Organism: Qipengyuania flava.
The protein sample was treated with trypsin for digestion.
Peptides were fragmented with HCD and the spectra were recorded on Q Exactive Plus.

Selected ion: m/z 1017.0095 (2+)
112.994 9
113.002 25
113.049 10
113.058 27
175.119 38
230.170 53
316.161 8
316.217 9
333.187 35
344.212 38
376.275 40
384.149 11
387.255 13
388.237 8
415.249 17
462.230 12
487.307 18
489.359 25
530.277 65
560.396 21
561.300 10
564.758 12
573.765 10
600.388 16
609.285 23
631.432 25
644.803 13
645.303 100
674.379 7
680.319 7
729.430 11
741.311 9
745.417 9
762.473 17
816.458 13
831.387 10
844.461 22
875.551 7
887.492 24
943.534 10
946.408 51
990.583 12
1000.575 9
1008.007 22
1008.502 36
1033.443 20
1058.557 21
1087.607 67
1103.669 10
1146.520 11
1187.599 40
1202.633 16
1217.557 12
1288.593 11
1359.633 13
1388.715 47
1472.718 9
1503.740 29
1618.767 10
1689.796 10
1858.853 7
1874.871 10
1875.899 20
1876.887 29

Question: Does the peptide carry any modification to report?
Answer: Yes, the peptide bears a TMT 6/10/11-plex tag on the N-terminus.

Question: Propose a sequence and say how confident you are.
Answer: (tmt)-NADDWDSIAAALVESAR, 0.99

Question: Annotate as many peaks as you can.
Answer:
* 175.119 = y1
* 333.187 = y3
* 462.230 = y4
* 561.300 = y5
* 674.379 = y6
* 745.417 = y7
* 816.458 = y8
* 887.492 = y9
* 1000.575 = y10
* 1087.607 = y11
* 1202.633 = y12
* 1388.715 = y13
* 1503.740 = y14
* 1618.767 = y15
* 1689.796 = y16
* 344.212 = b1
* 415.249 = b2
* 530.277 = b3
* 645.303 = b4
* 831.387 = b5
* 946.408 = b6
* 1033.443 = b7
* 1146.520 = b8
* 1217.557 = b9
* 1288.593 = b10
* 1359.633 = b11
* 1472.718 = b12
* 316.161 = y3-NH3
* 316.217 = a1
* 387.255 = a2
* 1008.007 = p-H2O^2
* 1008.502 = p-NH3^2
* 230.170 = intact tag

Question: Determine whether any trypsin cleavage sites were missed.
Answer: No, none.

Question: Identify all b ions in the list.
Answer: b1, b2, b3, b4, b5, b6, b7, b8, b9, b10, b11 and b12.

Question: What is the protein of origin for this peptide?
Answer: Racemase (D0Y83_07615, A0A222EXA2), residues 53 to 69.